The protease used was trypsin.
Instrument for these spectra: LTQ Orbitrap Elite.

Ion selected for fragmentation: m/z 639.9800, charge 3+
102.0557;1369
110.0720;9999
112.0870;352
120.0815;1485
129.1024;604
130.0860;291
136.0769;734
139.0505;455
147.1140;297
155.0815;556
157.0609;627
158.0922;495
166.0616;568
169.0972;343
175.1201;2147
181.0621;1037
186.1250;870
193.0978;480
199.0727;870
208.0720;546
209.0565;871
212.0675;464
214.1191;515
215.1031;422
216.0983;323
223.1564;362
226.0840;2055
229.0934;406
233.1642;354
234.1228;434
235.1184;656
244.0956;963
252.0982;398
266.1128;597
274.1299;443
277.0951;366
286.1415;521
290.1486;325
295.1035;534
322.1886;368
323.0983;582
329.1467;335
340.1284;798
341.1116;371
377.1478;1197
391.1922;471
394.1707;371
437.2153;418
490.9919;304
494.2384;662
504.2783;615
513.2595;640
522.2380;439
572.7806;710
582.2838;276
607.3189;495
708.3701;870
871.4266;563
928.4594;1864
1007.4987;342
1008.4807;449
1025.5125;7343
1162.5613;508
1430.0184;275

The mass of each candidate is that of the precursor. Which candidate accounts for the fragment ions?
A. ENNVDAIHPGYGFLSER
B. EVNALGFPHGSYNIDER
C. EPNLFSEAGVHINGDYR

A

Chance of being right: 0.99
Fragment annotation: a1 102.0557, Imm-H 110.0720, Imm-R-NH3 112.0870, Imm-F 120.0815, Imm-Y 136.0769, int(PG) 155.0815, y1-NH3 158.0922, y1 175.1201, int(NV-CO) 186.1250, int(NV) 214.1191, int(VD) 215.1031, a2 216.0983, b2-H2O 226.0840, int(NN) 229.0934, int(HP) 235.1184, b2 244.0956, int(VDA) 286.1415, int(AIH) 322.1886, int(NVD) 329.1467, b3-H2O 340.1284, b3-NH3 341.1116, y3 391.1922, int(DAIH) 437.2153, y4 504.2783, y9++ 513.2595, int(PGYGF) 522.2380, y10-H2O++ 572.7806, y6 708.3701, y7 871.4266, y8 928.4594, y9-H2O 1007.4987, y9-NH3 1008.4807, y9 1025.5125, y10 1162.5613